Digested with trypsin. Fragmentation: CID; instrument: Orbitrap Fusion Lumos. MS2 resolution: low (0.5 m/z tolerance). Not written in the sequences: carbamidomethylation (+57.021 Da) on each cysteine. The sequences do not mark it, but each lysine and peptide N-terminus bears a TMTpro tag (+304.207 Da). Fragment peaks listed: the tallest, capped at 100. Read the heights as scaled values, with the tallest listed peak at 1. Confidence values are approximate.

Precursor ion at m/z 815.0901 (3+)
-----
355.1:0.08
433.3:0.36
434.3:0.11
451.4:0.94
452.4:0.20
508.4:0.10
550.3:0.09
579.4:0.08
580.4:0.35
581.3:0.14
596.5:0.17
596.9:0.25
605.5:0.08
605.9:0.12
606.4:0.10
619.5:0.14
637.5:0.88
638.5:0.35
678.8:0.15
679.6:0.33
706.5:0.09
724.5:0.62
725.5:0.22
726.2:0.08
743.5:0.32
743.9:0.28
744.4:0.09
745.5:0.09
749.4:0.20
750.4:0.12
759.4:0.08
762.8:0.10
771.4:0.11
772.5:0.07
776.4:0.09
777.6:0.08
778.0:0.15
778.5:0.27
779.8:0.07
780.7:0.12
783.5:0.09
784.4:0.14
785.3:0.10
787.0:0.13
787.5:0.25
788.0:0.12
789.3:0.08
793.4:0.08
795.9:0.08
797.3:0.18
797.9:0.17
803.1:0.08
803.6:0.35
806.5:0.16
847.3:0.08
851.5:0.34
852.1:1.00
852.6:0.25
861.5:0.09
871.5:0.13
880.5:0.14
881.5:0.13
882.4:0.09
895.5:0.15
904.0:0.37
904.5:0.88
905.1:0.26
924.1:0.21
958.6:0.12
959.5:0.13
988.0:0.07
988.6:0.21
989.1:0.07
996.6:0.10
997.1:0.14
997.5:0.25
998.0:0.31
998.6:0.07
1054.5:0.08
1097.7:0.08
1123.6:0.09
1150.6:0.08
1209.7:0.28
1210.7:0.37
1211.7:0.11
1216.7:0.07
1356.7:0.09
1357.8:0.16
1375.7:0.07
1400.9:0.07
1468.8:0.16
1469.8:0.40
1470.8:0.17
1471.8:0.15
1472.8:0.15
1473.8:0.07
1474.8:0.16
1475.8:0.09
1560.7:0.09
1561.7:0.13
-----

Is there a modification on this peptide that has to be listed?
No, none.

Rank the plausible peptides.
* QPSQSYTLFESFSGEK (prob. 99%)

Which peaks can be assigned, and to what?
451.4 y1 | 580.4 y2 | 637.5 y3 | 724.5 y4 | 871.5 y5 | 958.6 y6 | 806.5 y11 2+ | 433.3 b1 | 745.5 b4 | 1209.7 b8 | 605.5 b8 2+ | 1356.7 b9 | 678.8 b9 2+ | 743.5 b10 2+ | 787.0 b11 2+ | 904.0 b13 2+ | 1216.7 y8-H2O | 596.5 b8-H2O 2+ | 778.0 b11-H2O 2+ | 851.5 b12-H2O 2+ | 988.0 b15-H2O 2+ | 997.1 b15 2+ or y15-H2O 2+ | 452.4 y1 13C | 581.3 y2 13C | 638.5 y3 13C | 725.5 y4 13C

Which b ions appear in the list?
b1, b4, b8, b9, b10, b11 and b13.

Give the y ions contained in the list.
y1, y2, y3, y4, y5, y6 and y11.